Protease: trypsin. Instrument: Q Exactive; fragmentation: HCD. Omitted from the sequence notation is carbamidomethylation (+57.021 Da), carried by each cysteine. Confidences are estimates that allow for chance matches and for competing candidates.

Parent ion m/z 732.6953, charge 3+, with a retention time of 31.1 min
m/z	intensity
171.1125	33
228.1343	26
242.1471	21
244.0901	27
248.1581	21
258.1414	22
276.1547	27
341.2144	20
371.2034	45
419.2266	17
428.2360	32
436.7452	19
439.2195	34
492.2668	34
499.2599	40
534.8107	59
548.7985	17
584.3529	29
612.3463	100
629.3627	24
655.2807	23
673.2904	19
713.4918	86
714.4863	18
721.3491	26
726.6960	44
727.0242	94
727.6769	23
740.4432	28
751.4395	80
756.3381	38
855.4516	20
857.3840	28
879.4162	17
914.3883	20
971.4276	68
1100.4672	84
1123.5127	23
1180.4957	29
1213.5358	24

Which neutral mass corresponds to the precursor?
2195.064 Da, i.e. (m/z − 1.00728) × 3.

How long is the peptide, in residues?
The peptide has 18 residues.

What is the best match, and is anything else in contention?
RVDQIKDQIENTTSEYEK (0.99)

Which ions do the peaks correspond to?
276.1547 = y2, 439.2195 = y3, 655.2807 = y5, 756.3381 = y6, 857.3840 = y7, 971.4276 = y8, 1100.4672 = y9, 1213.5358 = y10, 371.2034 = b3, 499.2599 = b4, 612.3463 = b5, 740.4432 = b6, 855.4516 = b7, 428.2360 = b7^2, 492.2668 = b8^2, 548.7985 = b9^2, 258.1414 = y2-18, 419.2266 = b7-18^2, 584.3529 = a5, 726.6960 = precursor-18^3, 727.0242 = precursor-17^3, 242.1471 = QI internal, 244.0901 = DQ internal

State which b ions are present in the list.
b3, b4, b5, b6, b7, b8 and b9.

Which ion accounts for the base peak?
The m/z 612.3463 peak is b5, meaning the first 5 residues (RVDQI), charge 1+.

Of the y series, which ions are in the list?
y2, y3, y5, y6, y7, y8, y9 and y10.

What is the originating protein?
Heat shock protein 60 (PSYICH_LOCUS5793, A0A9P0CME0), residues 370 to 387.